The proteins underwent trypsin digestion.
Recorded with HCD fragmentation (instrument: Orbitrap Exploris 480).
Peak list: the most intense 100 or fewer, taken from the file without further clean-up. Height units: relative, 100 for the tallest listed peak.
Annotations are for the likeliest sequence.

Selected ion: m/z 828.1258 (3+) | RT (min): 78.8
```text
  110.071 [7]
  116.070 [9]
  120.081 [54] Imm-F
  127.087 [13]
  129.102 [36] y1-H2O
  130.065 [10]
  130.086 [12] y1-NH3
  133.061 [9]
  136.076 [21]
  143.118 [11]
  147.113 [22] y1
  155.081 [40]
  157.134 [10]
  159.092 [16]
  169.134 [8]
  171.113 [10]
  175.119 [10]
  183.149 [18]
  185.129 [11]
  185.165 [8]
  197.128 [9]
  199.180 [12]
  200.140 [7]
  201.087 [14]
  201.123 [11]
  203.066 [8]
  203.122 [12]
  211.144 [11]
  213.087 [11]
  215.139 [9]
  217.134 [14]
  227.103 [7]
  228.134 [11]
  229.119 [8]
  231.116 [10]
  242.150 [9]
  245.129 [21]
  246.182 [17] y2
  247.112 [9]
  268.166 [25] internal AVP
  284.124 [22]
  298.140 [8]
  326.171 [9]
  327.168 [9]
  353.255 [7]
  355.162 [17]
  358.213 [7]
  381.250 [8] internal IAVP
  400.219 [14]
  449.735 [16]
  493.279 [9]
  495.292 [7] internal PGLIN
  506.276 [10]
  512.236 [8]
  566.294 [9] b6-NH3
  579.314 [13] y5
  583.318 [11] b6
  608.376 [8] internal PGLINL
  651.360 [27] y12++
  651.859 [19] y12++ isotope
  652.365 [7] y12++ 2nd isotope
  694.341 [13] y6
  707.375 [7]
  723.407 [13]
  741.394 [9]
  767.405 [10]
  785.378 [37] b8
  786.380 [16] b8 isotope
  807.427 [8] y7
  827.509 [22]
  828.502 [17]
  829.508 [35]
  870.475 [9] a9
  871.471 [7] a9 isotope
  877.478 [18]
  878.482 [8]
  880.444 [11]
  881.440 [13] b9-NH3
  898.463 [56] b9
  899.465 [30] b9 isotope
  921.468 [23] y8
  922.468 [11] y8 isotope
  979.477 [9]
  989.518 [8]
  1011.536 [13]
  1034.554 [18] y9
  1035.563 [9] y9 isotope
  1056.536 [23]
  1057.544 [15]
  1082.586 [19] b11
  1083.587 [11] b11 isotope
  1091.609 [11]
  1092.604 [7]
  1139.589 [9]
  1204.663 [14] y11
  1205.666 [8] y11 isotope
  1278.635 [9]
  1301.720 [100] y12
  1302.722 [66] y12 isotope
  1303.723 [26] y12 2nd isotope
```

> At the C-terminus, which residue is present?
Lysine [K].

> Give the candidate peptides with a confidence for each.
QGVQGISDLIAVPGLINLDFADVK
Assignment confidence: very high, 99%
Competing matches: none found